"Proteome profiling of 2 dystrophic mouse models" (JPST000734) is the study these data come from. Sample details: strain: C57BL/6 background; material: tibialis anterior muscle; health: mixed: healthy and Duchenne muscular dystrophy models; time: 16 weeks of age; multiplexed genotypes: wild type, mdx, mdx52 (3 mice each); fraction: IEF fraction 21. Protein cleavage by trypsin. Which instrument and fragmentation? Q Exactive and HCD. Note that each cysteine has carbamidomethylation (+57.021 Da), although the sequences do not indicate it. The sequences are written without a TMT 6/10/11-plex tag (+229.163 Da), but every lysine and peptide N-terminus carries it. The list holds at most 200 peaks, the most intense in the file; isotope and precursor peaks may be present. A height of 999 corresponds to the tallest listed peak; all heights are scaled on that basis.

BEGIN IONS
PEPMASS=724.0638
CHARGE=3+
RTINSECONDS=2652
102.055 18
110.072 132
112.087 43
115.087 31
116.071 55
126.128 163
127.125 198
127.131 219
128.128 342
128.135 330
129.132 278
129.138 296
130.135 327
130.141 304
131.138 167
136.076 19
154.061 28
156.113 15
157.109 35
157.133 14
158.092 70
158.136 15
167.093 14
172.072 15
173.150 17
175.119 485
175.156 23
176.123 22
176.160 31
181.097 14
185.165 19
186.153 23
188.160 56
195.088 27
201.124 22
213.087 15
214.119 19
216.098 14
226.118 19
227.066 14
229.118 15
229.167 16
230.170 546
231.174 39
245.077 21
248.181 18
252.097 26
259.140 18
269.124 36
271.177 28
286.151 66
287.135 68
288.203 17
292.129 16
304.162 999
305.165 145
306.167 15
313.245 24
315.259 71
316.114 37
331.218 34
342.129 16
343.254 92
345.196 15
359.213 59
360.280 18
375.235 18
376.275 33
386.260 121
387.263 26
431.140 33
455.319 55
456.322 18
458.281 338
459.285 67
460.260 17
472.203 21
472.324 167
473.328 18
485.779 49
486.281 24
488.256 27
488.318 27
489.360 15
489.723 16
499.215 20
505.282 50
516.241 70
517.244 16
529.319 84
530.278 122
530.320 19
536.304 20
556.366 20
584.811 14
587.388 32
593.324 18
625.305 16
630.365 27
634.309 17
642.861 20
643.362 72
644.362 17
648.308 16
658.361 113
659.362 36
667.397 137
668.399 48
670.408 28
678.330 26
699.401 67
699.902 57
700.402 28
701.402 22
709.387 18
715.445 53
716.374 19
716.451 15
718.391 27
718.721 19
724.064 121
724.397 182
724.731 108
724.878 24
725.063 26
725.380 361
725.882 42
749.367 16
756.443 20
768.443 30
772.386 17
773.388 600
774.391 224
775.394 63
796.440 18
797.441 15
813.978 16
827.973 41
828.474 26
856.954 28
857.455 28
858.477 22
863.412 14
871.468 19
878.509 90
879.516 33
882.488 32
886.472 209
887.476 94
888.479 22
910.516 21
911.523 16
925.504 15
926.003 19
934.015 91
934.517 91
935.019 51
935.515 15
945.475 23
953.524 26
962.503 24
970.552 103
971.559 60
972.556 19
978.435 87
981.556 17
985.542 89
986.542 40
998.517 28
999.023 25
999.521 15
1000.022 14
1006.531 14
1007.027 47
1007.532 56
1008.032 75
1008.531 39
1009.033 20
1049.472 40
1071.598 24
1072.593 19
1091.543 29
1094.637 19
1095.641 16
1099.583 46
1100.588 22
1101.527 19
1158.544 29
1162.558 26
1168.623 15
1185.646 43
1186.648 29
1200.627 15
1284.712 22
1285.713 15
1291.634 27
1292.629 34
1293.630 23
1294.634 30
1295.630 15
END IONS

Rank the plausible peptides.
- LDAEDIVNTPKPDER: 0.99

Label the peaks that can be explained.
102.055 [imm. E]; 112.087 [imm. R-17]; 126.128 [reporter]; 127.125 [reporter]; 127.131 [reporter]; 128.128 [reporter]; 128.135 [reporter]; 129.132 [reporter]; 129.138 [reporter]; 130.135 [reporter]; 130.141 [reporter]; 131.138 [reporter]; 157.109 [y1-18]; 158.092 [y1-17]; 175.119 [y1]; 176.123 [y1 M+1]; 201.124 [int(DI-28)]; 213.087 [int(PD)]; 214.119 [int(VN)]; 216.098 [int(NT)]; 227.066 [int(ED-18)]; 229.118 [int(DI)]; 230.170 [cleaved tag]; 231.174 [cleaved tag M+1]; 245.077 [int(ED)]; 286.151 [y2-18]; 287.135 [y2-17]; 304.162 [y2]; 305.165 [y2 M+1]; 306.167 [y2 M+2]; 315.259 [a1]; 316.114 [int(DAE)]; 342.129 [int(PDE)]; 343.254 [b1]; 431.140 [int(DAED)]; 455.319 [int(PK)]; 456.322 [int(PK) M+1]; 458.281 [b2]; 459.285 [b2 M+1]; 485.779 [y6^2+]; 486.281 [y6^2+ M+1]; 499.215 [y4-17]; 516.241 [y4]; 517.244 [y4 M+1]; 529.319 [b3]; 530.320 [b3 M+1]; 536.304 [y7^2+]; 556.366 [int(TPK)]; 584.811 [y8-17^2+]; 593.324 [y8^2+]; 630.365 [a4]; 642.861 [y9^2+]; 658.361 [b4]; 659.362 [b4 M+1]; 667.397 [int(PKPD)]; 668.399 [int(PKPD) M+1]; 670.408 [int(NTPK)]; 699.401 [y10^2+]; 699.902 [y10^2+ M+1]; 700.402 [y10^2+ M+2]; 718.391 [p-17^3+]; 718.721 [p-17^3+ M+1]; 724.064 [p^3+]; 724.397 [p^3+ M+1]; 724.731 [p^3+ M+2]; 725.063 [p^3+ M+3]; 773.388 [b5]; 774.391 [b5 M+1]; 775.394 [b5 M+2]; 796.440 [int(PKPDE)]; 797.441 [int(PKPDE) M+1]; 827.973 [b11^2+]; 828.474 [b11^2+ M+1]; 856.954 [y13^2+]; 857.455 [y13^2+ M+1]; 858.477 [a6]; 886.472 [b6]; 887.476 [b6 M+1]; 888.479 [b6 M+2]; 925.504 [b13-17^2+]; 926.003 [b13-17^2+ M+1]; 934.015 [b13^2+]; 934.517 [b13^2+ M+1]; 935.019 [b13^2+ M+2]; 935.515 [b13^2+ M+3]; 953.524 [y6-17]; 970.552 [y6]; 971.559 [y6 M+1]; 972.556 [y6 M+2]; 985.542 [b7]; 986.542 [b7 M+1]; 1071.598 [y7]; 1072.593 [y7 M+1]; 1099.583 [b8]; 1100.588 [b8 M+1]; 1168.623 [y8-17]; 1185.646 [y8]; 1186.648 [y8 M+1]; 1200.627 [b9]; 1284.712 [y9]; 1285.713 [y9 M+1]

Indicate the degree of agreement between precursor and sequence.
theoretical_mz=724.0634; error=+0.6 ppm.